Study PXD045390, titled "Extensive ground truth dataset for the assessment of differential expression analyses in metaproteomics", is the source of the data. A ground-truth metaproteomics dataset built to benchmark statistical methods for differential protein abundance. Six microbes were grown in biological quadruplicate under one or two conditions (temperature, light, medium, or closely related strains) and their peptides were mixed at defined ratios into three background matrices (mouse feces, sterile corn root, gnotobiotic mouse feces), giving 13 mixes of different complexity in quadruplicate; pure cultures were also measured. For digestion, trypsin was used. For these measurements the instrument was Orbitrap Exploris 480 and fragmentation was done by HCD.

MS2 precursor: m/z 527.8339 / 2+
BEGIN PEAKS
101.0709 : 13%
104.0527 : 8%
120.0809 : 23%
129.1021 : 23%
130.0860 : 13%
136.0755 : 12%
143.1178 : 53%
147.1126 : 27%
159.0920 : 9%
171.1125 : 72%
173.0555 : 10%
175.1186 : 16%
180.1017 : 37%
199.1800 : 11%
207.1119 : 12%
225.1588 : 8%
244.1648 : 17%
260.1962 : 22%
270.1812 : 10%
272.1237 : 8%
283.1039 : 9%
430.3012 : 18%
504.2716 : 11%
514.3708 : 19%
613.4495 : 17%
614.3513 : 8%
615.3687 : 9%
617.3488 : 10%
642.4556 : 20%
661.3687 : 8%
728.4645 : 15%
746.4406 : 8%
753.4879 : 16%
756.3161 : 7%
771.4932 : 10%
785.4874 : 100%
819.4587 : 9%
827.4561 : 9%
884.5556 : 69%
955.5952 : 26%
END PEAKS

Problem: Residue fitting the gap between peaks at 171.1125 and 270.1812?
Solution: Spacing 99.0687 -> valine (V), residue mass 99.0684.

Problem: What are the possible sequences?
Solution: VAVGDVLLIR
Certainty: 99%
Alternative assignments: none

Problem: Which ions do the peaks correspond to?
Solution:
| m/z | ion |
|---|---|
| 143.12 | a(2) |
| 171.11 | b(2) |
| 173.06 | internal GD |
| 175.12 | y(1) |
| 270.18 | b(3) |
| 272.12 | internal VGD |
| 514.37 | y(4) |
| 728.46 | y(6) |
| 785.49 | y(7) |
| 884.56 | y(8) |
| 955.60 | y(9) |

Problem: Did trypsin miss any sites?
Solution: None.

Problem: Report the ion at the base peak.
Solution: The ion y(7) gives the peak at m/z 785.4874; it corresponds to the last 7 residues (GDVLLIR), charge 1+.

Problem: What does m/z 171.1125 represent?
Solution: What appears at m/z 171.1125 is b(2), namely the first 2 residues (VA), charge 1+.

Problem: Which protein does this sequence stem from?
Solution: P-type Zn(2+) transporter (RL1871, Q1MI45, Rhizobium johnstonii), residues 157 to 166; number of other genes with the same peptide: 3.